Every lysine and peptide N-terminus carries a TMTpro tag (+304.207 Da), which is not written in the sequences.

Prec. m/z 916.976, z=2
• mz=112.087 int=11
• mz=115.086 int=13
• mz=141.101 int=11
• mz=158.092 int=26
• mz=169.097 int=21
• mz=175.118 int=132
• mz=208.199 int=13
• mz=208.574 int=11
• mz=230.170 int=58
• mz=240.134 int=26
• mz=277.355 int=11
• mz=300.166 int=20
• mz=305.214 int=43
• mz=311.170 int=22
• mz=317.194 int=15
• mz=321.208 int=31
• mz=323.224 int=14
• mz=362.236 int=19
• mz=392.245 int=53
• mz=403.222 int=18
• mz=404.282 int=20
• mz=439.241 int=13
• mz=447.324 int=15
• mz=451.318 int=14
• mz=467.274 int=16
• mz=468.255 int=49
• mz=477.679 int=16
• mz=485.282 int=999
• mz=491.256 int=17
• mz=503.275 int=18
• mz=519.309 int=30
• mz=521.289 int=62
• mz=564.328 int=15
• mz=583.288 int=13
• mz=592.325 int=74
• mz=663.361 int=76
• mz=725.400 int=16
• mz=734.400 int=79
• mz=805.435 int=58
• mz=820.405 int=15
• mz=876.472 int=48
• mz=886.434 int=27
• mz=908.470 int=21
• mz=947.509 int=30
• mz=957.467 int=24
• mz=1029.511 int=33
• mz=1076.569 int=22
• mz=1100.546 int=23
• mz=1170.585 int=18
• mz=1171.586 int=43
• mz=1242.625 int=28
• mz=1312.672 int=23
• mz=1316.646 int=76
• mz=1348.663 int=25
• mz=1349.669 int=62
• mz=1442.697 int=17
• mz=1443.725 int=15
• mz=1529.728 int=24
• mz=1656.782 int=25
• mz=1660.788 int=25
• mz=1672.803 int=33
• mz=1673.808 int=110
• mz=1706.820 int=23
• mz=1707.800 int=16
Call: SEAAAAAAGAASDPAAAR
Reliability: 0.99
Modifications: only the fixed ones; Elemental formula: C69[13C]7H126N22[15N]2O28; Monoisotopic mass: 1831.9349 Da; Matched intensity: 67%; Neutral mass: 1831.937 Da; Residues whose order the peaks leave open: G9-D13, P14-A15
Fragment ions:
175.118  y1
317.194  y3
485.282  y5
886.434  y10
957.467  y11
1170.585  y14
392.245  b1
521.289  b2
592.325  b3
663.361  b4
734.400  b5
805.435  b6
876.472  b7
947.509  b8
1348.663  b13
158.092  y1-NH3
300.166  y3-NH3
468.255  y5-NH3
583.288  y6-NH3
503.275  b2-H2O
564.328  a3
141.101  internal PA-CO
169.097  internal PA
240.134  internal PAA
311.170  internal PAAA
112.087  imm(R-NH3)
305.214  cleaved tag

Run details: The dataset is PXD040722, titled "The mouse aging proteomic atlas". Source organism: Mus musculus. Sample conditions: strain: C57BL/6J; genotype: wild type; mixed in run: ages 6, 15, 24 and 30 months. The proteins had been digested by trypsin. Source instrument: Orbitrap Fusion Lumos.